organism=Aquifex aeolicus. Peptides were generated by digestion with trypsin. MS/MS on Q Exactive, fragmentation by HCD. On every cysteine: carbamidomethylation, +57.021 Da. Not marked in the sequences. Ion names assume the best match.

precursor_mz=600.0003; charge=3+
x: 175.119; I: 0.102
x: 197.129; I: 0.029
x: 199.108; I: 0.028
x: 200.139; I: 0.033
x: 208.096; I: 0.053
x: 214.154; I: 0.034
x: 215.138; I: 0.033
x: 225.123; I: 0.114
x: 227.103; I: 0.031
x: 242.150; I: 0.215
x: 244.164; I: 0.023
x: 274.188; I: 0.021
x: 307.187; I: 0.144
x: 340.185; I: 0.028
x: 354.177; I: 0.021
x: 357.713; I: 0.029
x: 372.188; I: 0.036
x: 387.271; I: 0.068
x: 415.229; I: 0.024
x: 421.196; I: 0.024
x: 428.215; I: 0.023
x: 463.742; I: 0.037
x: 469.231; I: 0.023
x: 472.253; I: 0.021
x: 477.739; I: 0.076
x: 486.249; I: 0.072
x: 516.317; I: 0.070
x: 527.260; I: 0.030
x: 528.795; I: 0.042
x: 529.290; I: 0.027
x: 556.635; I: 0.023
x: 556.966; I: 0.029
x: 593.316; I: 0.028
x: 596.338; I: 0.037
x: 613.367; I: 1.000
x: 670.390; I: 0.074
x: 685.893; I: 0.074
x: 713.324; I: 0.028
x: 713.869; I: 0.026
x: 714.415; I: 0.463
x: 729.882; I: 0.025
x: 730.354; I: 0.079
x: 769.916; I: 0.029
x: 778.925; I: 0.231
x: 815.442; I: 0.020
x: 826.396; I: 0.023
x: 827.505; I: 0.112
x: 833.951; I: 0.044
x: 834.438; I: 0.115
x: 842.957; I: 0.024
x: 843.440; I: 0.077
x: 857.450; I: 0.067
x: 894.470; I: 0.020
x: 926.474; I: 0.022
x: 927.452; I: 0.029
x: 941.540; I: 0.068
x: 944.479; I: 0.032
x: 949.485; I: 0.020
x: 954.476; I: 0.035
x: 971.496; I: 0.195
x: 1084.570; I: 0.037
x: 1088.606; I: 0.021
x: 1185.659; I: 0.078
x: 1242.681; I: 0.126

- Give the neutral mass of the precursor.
  In daltons, 1796.979, from (m/z − 1.00728) × 3.

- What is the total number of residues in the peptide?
  Number of residues: 16.

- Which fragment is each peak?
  [(175.12, "y1"), (197.13, "internal IT-H2O"), (199.11, "internal TP"), (214.15, "a2"), (215.14, "internal IT"), (225.12, "b2-NH3"), (227.10, "internal PE"), (242.15, "b2"), (274.19, "y2"), (307.19, "y5++"), (340.19, "internal PEL"), (357.71, "y6++"), (372.19, "internal GEKG"), (387.27, "y3"), (428.22, "b4"), (472.25, "internal PFNI"), (477.74, "b9-NH3++"), (486.25, "b9++"), (516.32, "y4"), (593.32, "b11++"), (596.34, "y5-NH3"), (613.37, "y5"), (685.89, "y12++"), (714.42, "y6"), (769.92, "y14-H2O++"), (778.93, "y14++"), (827.51, "y7"), (833.95, "y15-H2O++"), (834.44, "y15-NH3++"), (842.96, "y15++"), (857.45, "b8"), (941.54, "y8"), (954.48, "b9-NH3"), (971.50, "b9"), (1084.57, "b10"), (1088.61, "y9"), (1185.66, "y10"), (1242.68, "y11")]

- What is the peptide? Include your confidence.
  LQGEKGPFNITPELVR (confident, 99%)

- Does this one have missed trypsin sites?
  1, namely after K5.

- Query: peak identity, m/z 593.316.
  You are looking at b11++ at m/z 593.316, which corresponds to the first 11 residues (LQGEKGPFNIT), charge 2+.